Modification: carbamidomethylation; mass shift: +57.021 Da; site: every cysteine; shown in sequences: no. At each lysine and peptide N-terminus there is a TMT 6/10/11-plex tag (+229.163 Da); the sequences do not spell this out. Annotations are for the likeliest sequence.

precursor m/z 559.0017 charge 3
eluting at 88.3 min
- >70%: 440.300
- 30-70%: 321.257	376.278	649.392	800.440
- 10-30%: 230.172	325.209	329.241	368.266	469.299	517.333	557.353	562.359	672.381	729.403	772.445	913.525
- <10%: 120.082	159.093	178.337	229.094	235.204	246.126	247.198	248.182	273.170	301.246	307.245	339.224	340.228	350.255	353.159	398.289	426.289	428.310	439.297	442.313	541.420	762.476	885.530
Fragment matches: imm. W = 159.093; whole tag = 230.172; y2-17^2+ = 273.170; a1 = 301.246; b1 = 329.241; y1 = 376.278; b2 = 428.310; b3 = 557.353; y2 = 562.359; y3 = 649.392; b4 = 672.381; b5 = 729.403; y4 = 762.476; a6 = 772.445; b6 = 800.440; a7 = 885.530; b7 = 913.525
Putative peptide: VVEN[+0.9840]GALLSWK (99%)
PTMs: deamidation on N4
Error: +4.5 ppm
Share of listed intensity explained: 49%
Bonds covered: 10 of 10
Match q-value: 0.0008
Measured neutral mass: 1673.983 Da

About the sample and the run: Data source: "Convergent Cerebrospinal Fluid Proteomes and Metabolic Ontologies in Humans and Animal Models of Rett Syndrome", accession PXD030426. Organisms in this study: Homo sapiens and Rattus norvegicus. Digestion was done with trypsin. MS instrument: Orbitrap Fusion Lumos | fragmentation: HCD.